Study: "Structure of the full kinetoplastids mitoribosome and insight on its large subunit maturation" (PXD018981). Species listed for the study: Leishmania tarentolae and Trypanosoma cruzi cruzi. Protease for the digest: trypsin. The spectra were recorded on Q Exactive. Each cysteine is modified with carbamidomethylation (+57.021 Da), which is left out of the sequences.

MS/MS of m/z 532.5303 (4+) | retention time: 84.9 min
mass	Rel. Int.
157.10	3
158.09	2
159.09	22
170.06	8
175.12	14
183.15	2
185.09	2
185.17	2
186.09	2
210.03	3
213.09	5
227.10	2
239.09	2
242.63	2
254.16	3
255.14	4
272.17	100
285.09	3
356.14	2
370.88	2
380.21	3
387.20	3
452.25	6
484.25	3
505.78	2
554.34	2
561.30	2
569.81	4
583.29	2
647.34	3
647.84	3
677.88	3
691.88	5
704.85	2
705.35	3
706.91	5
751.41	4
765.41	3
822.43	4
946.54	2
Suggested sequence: GRIVQYHRQPFFNPDPR (confidence 0.99)
Theoretical neutral mass: 2126.0922 Da
Precursor mass error: -0.1 ppm
Matched intensity: 65%
Cleavages seen: 9 of 16
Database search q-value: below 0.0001
Observed mass: 2126.092 Da
Order taken from the database: G1-Q5, Y6-R8, P10-F11
Interpreted peaks:
- y1-NH3, 158.09
- y1, 175.12
- internal PD-CO, 185.09
- internal PD, 213.09
- y4++, 242.63
- y2-H2O, 254.16
- y2-NH3, 255.14
- y2, 272.17
- b9+++, 380.21
- y3, 387.20
- y4, 484.25
- b8++, 505.78
- b5, 554.34
- b9-NH3++, 561.30
- b9++, 569.81
- b11++, 691.88
- b12++, 765.41
- b13++, 822.43